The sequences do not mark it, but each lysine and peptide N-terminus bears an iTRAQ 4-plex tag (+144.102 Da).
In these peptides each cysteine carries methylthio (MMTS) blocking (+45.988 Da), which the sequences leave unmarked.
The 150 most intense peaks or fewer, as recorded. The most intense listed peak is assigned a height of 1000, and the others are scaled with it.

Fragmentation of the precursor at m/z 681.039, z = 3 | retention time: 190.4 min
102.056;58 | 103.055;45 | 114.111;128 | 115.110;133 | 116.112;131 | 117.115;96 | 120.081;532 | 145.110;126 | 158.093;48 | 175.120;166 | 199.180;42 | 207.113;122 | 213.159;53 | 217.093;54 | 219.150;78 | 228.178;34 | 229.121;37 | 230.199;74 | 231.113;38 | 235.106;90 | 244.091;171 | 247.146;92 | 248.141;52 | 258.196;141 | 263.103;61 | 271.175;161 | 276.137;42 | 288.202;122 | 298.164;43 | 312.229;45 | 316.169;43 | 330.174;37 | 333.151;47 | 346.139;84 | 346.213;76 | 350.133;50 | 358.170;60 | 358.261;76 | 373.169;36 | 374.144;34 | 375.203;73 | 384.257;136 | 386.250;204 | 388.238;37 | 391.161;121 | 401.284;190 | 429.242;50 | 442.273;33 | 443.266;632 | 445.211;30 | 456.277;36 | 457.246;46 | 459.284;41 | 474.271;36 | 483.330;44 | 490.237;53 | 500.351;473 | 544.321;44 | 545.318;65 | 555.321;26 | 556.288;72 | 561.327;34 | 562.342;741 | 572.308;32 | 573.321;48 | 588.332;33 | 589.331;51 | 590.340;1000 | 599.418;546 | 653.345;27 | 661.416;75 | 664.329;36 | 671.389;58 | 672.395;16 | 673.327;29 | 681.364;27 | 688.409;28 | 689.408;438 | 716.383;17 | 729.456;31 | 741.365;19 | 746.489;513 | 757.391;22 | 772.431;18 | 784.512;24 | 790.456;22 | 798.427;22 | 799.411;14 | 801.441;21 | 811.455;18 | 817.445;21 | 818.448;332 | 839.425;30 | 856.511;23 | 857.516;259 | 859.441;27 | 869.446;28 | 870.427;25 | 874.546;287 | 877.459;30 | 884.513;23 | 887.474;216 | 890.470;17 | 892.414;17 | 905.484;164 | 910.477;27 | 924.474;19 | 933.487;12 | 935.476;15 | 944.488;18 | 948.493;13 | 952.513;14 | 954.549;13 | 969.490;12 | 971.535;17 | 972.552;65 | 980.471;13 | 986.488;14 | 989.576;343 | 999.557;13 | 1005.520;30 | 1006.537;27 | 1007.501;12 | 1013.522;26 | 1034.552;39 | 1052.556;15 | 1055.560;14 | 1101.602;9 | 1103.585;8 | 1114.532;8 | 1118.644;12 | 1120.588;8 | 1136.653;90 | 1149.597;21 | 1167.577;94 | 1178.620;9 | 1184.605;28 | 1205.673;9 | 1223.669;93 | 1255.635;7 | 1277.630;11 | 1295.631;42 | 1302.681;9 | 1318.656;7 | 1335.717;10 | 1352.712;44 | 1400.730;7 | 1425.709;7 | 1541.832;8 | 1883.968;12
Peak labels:
- 175.120: y1+
- 288.202: y2+
- 401.284: y3+
- 500.351: y4+
- 599.418: y5+
- 746.489: y6+
- 874.546: y7+
- 989.576: y8+
- 1136.653: y9+
- 1223.669: y10+
- 1352.712: y11+
- 258.196: b1+
- 386.250: b2+
- 443.266: b3+
- 590.340: b4+
- 689.408: b5+
- 818.448: b6+
- 905.484: b7+
- 1052.556: b8+
- 1167.577: b9+
- 1295.631: b10+
- 158.093: y1-NH3+
- 271.175: y2-NH3+
- 384.257: y3-NH3+
- 483.330: y4-NH3+
- 729.456: y6-NH3+
- 857.516: y7-NH3+
- 972.552: y8-NH3+
- 1118.644: y9-H2O+
- 1205.673: y10-H2O+
- 573.321: b4-NH3+
- 671.389: b5-H2O+
- 887.474: b7-H2O+
- 1034.552: b8-H2O+
- 1277.630: b10-H2O+
- 230.199: a1+
- 358.261: a2+
- 562.342: a4+
- 661.416: a5+
- 790.456: a6+
- 207.113: int(SF-CO)
- 213.159: int(VL)
- 235.106: int(SF)
- 244.091: int(DQ)
- 263.103: int(FD)
- 312.229: int(VVL)
- 333.151: int(QGF)
- 346.213: int(FVV)
- 350.133: int(SFD)
- 375.203: int(QFV)
- 391.161: int(FDQ)
- 474.271: int(QFVV)
- 102.056: imm(E)
- 120.081: imm(F)
- 145.110: intact tag
- 114.111: reporter ion
- 115.110: reporter ion
- 116.112: reporter ion
- 117.115: reporter ion
- 672.395: b5-H2O+ iso1
Assignment: LQGFVESFDQFVVLLR [99%]
Molecular formula: C94[13C]3H149N22[15N]O25
Share of listed intensity explained: 80%
Bond coverage: 15 of 15
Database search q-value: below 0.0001
Protein: RNA-binding protein Hfq (hfq, A0A2W1KGE5)
Neutral mass: 2040.095 Da
Residues whose order the peaks leave open: none

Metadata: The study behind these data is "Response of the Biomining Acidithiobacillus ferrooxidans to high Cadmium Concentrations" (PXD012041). The sample was prepared from Acidithiobacillus ferrooxidans ATCC 53993. Sample conditions: strain: ATCC 53993; material: cells; itraq mix: control (114), adapted to 100 mM CdSO4 (115), 60 min shock in 75 mM CdSO4 (116). Digest: trypsin. Which instrument? TripleTOF 5600.